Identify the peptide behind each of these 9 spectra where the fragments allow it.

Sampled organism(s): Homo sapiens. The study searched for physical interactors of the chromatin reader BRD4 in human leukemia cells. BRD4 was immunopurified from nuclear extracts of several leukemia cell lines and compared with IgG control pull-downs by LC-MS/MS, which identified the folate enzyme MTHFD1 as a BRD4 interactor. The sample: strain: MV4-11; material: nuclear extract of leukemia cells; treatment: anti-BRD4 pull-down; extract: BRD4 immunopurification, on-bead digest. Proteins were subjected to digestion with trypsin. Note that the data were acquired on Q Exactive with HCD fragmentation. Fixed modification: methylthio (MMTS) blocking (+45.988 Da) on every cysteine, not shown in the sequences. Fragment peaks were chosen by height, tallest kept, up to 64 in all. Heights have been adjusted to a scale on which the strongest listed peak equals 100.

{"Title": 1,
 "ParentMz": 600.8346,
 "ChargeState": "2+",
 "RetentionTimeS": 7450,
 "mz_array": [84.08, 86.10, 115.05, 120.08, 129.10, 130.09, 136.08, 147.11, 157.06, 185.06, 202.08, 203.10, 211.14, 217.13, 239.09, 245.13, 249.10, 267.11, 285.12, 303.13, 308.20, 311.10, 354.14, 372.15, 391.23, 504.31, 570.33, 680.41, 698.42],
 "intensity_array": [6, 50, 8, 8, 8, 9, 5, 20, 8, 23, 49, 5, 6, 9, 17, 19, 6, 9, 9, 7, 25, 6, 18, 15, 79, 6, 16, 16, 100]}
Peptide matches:
1. SNTSLPPLPFK - very high, 99%
Modifications: none; Theoretical neutral mass: 1199.6550 Da; Error: -0.3 ppm; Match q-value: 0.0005; Observed mass: 1199.655 Da
Marked peaks:
m/z 84.08: imm(K-NH3)
m/z 86.10: imm(L/I)
m/z 120.08: imm(F)
m/z 129.10: y1-H2O
m/z 130.09: y1-NH3
m/z 147.11: y1
m/z 185.06: b2-NH3
m/z 202.08: b2
m/z 211.14: int(LP)
m/z 217.13: int(PF-CO)
m/z 245.13: int(PF)
m/z 285.12: b3-H2O
m/z 303.13: b3
m/z 308.20: int(LPP)
m/z 372.15: b4-H2O
m/z 391.23: y3
m/z 504.31: y4
m/z 698.42: y6

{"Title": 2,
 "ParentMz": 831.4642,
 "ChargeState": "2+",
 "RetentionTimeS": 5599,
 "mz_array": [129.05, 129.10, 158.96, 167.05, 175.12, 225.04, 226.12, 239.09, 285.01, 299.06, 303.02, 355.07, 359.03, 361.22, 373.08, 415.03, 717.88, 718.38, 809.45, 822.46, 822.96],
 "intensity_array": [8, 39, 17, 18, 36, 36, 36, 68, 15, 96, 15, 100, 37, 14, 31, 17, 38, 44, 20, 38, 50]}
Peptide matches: not identified
Observed mass: 1660.914 Da

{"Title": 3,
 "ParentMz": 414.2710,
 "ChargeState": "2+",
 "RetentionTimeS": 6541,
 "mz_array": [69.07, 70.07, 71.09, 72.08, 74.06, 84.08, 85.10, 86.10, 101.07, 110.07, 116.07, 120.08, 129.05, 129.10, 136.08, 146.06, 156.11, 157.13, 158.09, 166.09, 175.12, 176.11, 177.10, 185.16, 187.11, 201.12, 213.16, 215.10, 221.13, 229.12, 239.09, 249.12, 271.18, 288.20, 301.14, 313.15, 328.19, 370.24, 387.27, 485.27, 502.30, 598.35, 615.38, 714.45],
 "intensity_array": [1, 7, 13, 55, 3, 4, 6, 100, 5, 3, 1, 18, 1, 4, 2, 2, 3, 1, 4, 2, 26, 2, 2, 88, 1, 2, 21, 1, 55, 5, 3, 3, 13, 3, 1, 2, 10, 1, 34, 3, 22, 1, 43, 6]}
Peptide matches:
1. LVIDVIR - very high, 98%
Modifications: none; Theoretical neutral mass: 826.5276 Da; Error: -0.2 ppm; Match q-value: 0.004; Observed mass: 826.527 Da
Marked peaks:
m/z 72.08: imm(V)
m/z 86.10: imm(L/I)
m/z 158.09: y1-NH3
m/z 175.12: y1
m/z 185.16: a2
m/z 187.11: int(DV-CO)
m/z 201.12: int(ID-CO)
m/z 213.16: b2
m/z 215.10: int(DV)
m/z 229.12: int(ID)
m/z 271.18: y2-NH3
m/z 288.20: y2
m/z 328.19: int(VID)
m/z 370.24: y3-NH3
m/z 387.27: y3
m/z 485.27: y4-NH3
m/z 502.30: y4
m/z 598.35: y5-NH3
m/z 615.38: y5
m/z 714.45: y6

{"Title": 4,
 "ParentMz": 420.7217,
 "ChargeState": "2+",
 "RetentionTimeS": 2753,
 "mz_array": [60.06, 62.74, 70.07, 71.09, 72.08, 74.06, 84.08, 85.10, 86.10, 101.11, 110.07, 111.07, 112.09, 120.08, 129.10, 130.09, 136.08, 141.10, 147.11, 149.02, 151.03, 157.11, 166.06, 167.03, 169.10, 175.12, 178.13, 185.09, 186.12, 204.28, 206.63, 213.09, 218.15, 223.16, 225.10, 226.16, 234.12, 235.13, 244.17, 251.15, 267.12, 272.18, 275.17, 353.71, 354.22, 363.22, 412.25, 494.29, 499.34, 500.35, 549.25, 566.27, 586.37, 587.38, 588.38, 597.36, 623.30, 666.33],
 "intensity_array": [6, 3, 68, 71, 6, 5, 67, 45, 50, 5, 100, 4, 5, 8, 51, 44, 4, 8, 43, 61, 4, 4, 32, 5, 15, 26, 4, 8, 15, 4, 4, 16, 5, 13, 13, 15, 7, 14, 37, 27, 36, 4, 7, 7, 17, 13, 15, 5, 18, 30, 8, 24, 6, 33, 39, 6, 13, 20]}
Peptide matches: unassigned
Observed mass: 839.429 Da

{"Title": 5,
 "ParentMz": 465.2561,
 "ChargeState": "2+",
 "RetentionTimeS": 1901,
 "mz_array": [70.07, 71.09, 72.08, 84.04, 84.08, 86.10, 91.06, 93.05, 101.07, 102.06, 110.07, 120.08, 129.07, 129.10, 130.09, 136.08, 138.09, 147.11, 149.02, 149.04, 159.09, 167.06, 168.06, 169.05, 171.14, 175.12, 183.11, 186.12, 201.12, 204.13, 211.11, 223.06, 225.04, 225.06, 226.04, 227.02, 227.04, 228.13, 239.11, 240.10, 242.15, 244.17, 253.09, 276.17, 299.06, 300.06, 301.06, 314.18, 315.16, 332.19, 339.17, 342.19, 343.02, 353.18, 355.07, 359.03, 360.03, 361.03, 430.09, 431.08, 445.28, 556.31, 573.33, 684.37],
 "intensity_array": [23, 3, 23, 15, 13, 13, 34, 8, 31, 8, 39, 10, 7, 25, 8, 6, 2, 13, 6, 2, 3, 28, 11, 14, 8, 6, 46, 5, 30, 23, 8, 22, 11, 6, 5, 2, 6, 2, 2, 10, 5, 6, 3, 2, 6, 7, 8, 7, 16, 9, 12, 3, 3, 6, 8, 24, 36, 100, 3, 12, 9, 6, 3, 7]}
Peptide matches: no reliable match
Observed mass: 928.498 Da

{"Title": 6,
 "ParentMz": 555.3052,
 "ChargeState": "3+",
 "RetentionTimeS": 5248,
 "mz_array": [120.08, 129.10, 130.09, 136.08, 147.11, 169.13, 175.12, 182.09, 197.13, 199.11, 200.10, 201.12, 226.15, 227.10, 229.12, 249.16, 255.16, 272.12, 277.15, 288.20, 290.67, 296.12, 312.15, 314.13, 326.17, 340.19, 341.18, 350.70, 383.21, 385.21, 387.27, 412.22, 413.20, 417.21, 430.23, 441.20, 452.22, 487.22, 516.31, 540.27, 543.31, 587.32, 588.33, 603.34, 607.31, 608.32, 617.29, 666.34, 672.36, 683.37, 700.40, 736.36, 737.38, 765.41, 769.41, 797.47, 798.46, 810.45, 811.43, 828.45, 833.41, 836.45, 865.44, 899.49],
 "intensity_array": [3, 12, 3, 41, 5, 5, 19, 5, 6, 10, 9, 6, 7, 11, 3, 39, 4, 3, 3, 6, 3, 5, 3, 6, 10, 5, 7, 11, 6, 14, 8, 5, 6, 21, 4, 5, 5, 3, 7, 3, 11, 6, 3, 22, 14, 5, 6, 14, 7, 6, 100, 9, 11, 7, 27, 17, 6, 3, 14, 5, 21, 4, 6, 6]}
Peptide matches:
1. PKDPVEVAQPSEVLR - high, 90%
Modifications: none; Theoretical neutral mass: 1662.8941 Da; Error: -0.2 ppm; Observed mass: 1662.894 Da
Marked peaks:
m/z 175.12: y1
m/z 226.15: b2
m/z 288.20: y2
m/z 296.12: int(PSE-H2O)
m/z 312.15: int(DPV)
m/z 314.13: int(PSE)
m/z 326.17: int(PVE)
m/z 341.18: b3
m/z 350.70: y6²⁺
m/z 383.21: b7²⁺
m/z 387.27: y3
m/z 413.20: int(PSEV)
m/z 441.20: int(DPVE)
m/z 516.31: y4
m/z 603.34: y5
m/z 666.34: b6
m/z 683.37: y6-NH3
m/z 700.40: y6
m/z 765.41: b7
m/z 810.45: y7-H2O
m/z 811.43: y7-NH3
m/z 828.45: y7
m/z 836.45: b8
m/z 899.49: y8

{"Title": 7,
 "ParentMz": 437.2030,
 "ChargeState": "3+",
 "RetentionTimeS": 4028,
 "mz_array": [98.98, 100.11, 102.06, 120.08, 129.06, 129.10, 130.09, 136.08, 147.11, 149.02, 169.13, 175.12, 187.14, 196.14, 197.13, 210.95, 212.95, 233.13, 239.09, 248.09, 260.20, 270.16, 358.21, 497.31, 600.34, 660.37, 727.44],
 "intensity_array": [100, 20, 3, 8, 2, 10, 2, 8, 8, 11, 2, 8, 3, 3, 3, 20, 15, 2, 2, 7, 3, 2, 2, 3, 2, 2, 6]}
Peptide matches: no reliable match
Observed mass: 1308.587 Da

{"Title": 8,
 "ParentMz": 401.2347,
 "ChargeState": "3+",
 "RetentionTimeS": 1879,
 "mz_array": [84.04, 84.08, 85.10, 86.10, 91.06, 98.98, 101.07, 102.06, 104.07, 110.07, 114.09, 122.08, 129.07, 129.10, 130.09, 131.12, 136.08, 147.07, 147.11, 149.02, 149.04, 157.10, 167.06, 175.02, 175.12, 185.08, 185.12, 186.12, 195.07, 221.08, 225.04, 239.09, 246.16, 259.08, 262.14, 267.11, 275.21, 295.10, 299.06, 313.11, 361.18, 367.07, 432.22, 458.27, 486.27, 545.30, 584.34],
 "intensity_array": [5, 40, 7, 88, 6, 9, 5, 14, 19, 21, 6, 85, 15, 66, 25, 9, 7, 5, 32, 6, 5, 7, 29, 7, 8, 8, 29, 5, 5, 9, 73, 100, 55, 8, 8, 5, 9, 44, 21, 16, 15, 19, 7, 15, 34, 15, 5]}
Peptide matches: no reliable match
Observed mass: 1200.682 Da

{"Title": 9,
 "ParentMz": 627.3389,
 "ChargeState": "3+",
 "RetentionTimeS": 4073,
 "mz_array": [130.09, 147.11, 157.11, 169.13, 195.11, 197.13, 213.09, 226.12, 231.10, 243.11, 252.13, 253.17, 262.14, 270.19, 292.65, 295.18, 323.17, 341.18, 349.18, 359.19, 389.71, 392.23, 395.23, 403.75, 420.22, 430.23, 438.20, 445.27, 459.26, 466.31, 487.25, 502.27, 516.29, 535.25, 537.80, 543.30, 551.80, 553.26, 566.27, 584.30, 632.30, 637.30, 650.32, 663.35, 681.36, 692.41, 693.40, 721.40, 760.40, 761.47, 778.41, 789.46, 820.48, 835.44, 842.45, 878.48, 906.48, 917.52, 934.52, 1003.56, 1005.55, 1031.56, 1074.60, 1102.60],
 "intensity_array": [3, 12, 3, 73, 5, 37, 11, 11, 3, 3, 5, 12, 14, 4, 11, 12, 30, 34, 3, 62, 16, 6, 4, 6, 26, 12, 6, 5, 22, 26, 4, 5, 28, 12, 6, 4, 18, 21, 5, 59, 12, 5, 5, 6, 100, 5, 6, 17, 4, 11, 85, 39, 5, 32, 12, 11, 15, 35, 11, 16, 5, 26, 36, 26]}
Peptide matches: not identified
Observed mass: 1878.995 Da